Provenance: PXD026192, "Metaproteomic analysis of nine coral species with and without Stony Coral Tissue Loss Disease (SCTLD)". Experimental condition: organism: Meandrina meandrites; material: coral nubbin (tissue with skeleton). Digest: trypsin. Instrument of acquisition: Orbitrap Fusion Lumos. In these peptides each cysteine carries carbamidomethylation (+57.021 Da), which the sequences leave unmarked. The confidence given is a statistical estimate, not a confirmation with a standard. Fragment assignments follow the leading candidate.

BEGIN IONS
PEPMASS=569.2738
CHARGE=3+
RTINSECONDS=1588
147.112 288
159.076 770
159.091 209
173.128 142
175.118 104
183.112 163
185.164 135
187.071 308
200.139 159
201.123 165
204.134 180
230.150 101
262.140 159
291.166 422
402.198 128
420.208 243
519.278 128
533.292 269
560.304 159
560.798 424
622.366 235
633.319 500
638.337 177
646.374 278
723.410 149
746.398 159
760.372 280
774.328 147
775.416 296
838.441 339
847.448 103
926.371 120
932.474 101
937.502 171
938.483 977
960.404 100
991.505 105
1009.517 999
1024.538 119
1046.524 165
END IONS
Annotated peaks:
| m/z | ion |
|---|---|
| 147.112 | y1 +K |
| 262.140 | y2 +D |
| 519.278 | y4 +EK |
| 633.319 | y5 +N |
| 746.398 | y6 +I |
| 932.474 | y7 +W |
| 1046.524 | y8 +N |
| 638.337 | y10^2+ +TK |
| 760.372 | y12^2+ +DE |
| 187.071 | b2 +DA |
| 774.328 | b7 |
| 960.404 | b8 +W |
| 159.076 | a2 |
| 159.091 | imm(W) |
Possible peptides:
1. DADETKNWINEKDK - high, 99%
Modified residues: none
Theoretical neutral mass: 1704.7955 Da
Share of listed intensity explained: 34%
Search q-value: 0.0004